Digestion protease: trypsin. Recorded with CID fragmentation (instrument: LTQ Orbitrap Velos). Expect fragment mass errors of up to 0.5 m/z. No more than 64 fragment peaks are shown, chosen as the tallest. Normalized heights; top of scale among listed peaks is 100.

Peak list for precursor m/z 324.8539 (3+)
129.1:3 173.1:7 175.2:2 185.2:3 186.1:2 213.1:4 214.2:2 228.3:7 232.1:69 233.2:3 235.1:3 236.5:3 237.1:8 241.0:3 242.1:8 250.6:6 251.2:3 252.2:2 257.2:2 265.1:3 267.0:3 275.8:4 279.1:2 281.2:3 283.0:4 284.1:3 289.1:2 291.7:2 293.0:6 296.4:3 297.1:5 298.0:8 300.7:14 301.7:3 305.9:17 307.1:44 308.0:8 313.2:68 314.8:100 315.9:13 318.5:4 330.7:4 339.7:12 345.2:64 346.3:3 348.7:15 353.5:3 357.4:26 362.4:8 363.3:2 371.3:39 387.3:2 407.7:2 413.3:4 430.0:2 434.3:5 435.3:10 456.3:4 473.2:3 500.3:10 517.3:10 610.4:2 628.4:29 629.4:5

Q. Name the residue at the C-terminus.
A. R, arginine.

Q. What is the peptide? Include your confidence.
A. KLEEQLGR, very strong, 99%

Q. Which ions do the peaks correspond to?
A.
* 175.2 = y1
* 232.1 = y2
* 237.1 = y4^2
* 305.9 = b5-H2O^2
* 314.8 = b5^2
* 345.2 = y3
* 357.4 = y6-H2O^2
* 362.4 = b6-H2O^2
* 371.3 = b3 or b6^2
* 473.2 = y4
* 500.3 = b4
* 628.4 = b5
* 629.4 = b5 13C

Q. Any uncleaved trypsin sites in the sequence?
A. Missed cleavage count: 1; located after K1.